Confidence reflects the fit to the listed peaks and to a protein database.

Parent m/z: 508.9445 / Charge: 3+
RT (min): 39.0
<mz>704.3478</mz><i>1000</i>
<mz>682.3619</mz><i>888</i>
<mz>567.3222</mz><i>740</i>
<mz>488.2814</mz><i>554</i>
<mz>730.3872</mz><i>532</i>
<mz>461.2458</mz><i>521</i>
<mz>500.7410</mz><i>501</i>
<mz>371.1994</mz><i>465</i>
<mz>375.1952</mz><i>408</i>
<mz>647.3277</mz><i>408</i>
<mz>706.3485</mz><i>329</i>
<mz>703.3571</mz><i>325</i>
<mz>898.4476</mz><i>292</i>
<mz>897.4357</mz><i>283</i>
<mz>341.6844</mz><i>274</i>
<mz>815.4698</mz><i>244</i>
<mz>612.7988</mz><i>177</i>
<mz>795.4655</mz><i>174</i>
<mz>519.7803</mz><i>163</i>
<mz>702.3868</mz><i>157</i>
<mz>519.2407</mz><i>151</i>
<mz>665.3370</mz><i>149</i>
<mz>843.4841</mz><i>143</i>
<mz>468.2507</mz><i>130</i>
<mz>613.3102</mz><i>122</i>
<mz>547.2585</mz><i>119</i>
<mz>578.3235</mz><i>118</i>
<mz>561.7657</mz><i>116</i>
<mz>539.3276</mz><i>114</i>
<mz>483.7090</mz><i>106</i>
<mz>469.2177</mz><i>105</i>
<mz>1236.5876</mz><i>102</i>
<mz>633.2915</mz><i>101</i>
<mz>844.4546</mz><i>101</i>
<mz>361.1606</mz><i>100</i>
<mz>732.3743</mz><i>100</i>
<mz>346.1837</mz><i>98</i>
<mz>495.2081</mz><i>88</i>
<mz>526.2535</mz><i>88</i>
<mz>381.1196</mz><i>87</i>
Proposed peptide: RVDPVYIH(cam)LAER (fairly high)
Modifications: carbamidomethylation on H8
Molecular formula: C68H109N21O19
Protein match: Acetyl-CoA carboxylase 1 (ACACA, Q13085)
Residues: 2139-2150
Protein's organism: Homo sapiens
Neutral mass: 1523.812 Da
Order not fixed by the main ion series: R1-D3, A10-R12
Marked peaks:
341.6844 → y5++
371.1994 → b3
375.1952 → y3
468.2507 → b4
488.2814 → y4
539.3276 → a5
567.3222 → b5
665.3370 → y5-NH3
682.3619 → y5
702.3868 → a6
730.3872 → b6

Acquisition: Sample source (organism): Homo sapiens. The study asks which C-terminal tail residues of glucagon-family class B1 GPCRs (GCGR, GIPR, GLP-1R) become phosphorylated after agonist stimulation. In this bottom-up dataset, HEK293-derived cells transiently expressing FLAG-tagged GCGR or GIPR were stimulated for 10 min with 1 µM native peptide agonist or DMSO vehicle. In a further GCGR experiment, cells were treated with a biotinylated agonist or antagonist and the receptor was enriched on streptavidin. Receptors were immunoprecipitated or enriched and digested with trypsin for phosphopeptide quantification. Proteins were subjected to digestion with trypsin.